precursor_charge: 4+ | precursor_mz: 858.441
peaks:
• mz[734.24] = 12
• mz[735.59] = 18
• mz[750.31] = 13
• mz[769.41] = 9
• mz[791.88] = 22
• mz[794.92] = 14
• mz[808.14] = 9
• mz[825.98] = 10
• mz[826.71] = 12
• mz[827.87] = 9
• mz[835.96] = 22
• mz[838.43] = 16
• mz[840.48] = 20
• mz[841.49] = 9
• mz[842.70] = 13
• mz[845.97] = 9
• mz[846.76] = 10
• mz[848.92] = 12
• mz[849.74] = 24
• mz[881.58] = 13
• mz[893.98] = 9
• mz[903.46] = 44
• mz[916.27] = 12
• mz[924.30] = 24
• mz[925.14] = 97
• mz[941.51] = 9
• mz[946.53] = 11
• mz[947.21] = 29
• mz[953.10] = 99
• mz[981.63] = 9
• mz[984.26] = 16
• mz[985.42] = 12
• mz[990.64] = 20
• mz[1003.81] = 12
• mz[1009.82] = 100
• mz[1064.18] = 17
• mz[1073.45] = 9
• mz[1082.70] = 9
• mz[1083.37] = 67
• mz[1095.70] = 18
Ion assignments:
mz,ion
881.58,y17^2+
925.14,y18^2+
981.63,y19^2+
953.10,y27^3+
1009.82,y29^3+
903.46,b9
735.59,b14^2+
Interpretation: LAGYGISIQQISHTISGANVSSHTGNIELN[Deamidated]GYK (weak, 50%); or LAGYGISIQQISHTISGANVSSHTGNIELNGYK picked at isotope +1 (very weak, 15%); or LAGYGISIQQISHTISGANVSSHTGN[Deamidated]IELNGYK (very weak, 10%); or LAGYGISIQQISHTISGAN[Deamidated]VSSHTGNIELNGYK (very weak, 10%)

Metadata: The study covers Bathymodiolus thermophilus and Bathymodiolus azoricus. The protease here was trypsin. The fragment scans are low resolution (about ±0.5 m/z).